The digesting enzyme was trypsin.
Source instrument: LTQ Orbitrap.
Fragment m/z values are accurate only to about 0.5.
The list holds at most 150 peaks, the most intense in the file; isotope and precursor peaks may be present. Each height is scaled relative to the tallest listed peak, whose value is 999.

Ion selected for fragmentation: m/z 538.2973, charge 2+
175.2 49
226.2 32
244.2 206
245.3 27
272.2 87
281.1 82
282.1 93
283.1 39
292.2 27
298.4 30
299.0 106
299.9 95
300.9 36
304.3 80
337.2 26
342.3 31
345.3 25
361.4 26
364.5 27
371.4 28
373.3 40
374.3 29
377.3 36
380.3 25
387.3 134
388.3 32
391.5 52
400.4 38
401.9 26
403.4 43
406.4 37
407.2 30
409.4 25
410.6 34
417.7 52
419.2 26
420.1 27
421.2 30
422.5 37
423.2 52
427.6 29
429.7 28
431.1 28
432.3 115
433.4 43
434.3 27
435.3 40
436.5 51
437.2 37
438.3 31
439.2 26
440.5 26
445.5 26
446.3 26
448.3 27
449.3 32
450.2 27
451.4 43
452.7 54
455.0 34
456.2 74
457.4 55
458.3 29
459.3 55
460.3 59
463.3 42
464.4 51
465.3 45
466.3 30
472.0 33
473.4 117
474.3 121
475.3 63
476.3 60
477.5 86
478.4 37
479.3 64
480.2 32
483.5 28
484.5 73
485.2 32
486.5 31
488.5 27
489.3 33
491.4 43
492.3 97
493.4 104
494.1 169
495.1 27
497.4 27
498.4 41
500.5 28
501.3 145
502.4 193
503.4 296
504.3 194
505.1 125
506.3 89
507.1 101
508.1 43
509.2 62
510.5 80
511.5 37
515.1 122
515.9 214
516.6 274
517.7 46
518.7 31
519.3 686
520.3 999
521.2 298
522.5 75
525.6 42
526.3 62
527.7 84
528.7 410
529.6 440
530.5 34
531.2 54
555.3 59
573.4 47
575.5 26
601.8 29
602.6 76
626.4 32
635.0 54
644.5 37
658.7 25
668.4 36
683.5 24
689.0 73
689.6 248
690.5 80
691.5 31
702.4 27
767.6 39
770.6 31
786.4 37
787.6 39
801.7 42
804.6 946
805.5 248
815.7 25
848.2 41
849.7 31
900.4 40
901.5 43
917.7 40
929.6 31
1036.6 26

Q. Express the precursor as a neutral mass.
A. First m/z − 1.00728, then × 2: 1074.580 Da.

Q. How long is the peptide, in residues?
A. Its length is 9 residues.

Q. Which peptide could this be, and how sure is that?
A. (+57.02)-TLDSVAKER (85%)

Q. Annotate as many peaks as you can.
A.
175.2,y1
244.2,a2
272.2,b2
304.3,y2
387.3,b3
388.3,b3 13C
432.3,y3
433.4,y3 13C
456.2,b4-H2O
474.3,b4
503.4,y4
529.6,prec-H2O(2+)
555.3,b5-H2O
573.4,b5
626.4,b6-H2O
644.5,b6
804.6,y7
805.5,y7 13C
901.5,b8
917.7,y8

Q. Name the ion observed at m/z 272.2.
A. The m/z 272.2 peak is b2, meaning the first 2 residues (TL), charge 1+.

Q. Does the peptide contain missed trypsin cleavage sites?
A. 1 altogether: after K7.